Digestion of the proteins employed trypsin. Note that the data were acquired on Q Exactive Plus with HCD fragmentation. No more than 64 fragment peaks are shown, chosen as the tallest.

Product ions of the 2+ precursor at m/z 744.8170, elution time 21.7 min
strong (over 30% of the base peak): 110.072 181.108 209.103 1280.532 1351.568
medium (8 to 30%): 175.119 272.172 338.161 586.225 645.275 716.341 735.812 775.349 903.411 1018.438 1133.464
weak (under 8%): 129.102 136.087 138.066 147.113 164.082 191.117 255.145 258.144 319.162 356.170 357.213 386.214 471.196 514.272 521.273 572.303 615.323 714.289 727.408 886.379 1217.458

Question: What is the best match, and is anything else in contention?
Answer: HAFDDQC[Carbamidomethyl]TGANPR [near certain]

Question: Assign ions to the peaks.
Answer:
175.119  y1 +R
272.172  y2 +P
386.214  y3 +N
514.272  y5 +GA
615.323  y6 +T
775.349  y7 +C[Carbamidomethyl]
903.411  y8 +Q
1018.438  y9 +D
1133.464  y10 +D
1280.532  y11 +F
1351.568  y12 +A
209.103  b2 +HA
356.170  b3 +F
471.196  b4 +D
586.225  b5 +D
714.289  b6 +Q
1217.458  b11
255.145  y2-NH3
886.379  y8-NH3
338.161  b3-H2O
181.108  a2
735.812  precursor-H2O++
110.072  imm(H)

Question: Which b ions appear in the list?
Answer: b2, b3, b4, b5, b6 and b11.